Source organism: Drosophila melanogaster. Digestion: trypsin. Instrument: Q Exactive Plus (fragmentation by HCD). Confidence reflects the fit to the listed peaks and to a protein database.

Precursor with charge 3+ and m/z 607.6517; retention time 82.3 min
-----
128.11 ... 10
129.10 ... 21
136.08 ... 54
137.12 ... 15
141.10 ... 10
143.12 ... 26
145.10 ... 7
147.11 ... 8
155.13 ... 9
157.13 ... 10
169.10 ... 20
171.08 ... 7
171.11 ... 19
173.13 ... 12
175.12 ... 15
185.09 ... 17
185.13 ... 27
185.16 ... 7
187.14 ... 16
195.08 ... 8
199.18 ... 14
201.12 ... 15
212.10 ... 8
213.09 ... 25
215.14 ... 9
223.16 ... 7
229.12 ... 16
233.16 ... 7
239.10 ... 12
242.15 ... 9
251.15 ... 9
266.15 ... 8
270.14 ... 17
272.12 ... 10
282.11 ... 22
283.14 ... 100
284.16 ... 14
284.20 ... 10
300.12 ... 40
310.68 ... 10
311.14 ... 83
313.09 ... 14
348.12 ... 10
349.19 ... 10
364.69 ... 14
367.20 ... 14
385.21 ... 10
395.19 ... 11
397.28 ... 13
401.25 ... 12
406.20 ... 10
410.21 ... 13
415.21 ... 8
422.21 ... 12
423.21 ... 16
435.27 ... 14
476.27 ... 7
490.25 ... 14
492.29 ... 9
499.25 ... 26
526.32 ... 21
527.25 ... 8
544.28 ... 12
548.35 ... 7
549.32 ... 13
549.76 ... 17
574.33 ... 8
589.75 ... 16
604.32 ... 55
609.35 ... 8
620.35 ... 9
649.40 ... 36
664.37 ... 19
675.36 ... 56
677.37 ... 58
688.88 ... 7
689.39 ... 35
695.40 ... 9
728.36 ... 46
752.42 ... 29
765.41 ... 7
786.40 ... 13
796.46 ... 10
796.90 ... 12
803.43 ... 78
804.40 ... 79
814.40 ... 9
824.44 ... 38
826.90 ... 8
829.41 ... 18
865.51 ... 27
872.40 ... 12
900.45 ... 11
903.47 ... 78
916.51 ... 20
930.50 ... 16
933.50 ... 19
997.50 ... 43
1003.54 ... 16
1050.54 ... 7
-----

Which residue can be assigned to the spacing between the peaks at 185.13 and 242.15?
Measured gap 57.02 versus residue mass 57.02: a match to glycine (G).

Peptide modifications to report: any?
Yes, report oxidation on M15 and a heavy SILAC label on R18.

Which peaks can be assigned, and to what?
b8 at 677.37, y6 at 728.36, y9 at 997.50, b9 at 824.44, y1 at 185.13, y9^2+ at 499.25, y9-CH4SO at 933.50, y6-CH4SO at 664.37, y7 at 829.41, PAT internal at 270.14, PATP internal at 367.20, y9-H2O^2+ at 490.25, y6^2+ at 364.69, b6 at 549.32, y8 at 900.45, y7-H2O^2+ at 406.20, b7^2+ at 310.68, b5 at 492.29, b7 at 620.35, b2 at 251.15, y2 at 242.15, y7^2+ at 415.21, y7-CH4SO at 765.41, a2 at 223.16

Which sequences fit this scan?
HIAAVGAGFPATPIM(+15.99)EGR(+10.01) (confidence 99%)

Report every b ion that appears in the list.
b2, b5, b6, b7, b8 and b9.

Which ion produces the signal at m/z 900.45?
That peak, m/z 900.45, is y8: the last 8 residues (ATPIMEGR), charge 1+.

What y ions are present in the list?
y1, y2, y6, y7, y8 and y9.

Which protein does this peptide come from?
serine C-palmitoyltransferase (lace, Q9U912), residues 536 to 553.